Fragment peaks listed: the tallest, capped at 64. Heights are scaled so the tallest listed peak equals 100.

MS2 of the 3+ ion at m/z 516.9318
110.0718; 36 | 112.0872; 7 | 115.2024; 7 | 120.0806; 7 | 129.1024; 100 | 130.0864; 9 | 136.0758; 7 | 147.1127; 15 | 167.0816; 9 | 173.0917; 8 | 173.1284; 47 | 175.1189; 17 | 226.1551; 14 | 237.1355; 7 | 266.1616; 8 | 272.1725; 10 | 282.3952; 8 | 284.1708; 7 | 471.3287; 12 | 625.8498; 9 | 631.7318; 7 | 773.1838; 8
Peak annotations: no ion series assigned
Sequences that fit: unknown
Observed mass: 1547.774 Da

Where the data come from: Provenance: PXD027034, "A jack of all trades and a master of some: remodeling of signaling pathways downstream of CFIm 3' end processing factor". Organism of origin: Homo sapiens. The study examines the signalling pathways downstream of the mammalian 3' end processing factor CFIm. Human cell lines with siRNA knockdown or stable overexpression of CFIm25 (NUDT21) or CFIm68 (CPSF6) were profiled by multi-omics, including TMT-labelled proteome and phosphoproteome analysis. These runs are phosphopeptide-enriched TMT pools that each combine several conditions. Sample conditions: material: cultured cells (cell line). Run on Q Exactive HF.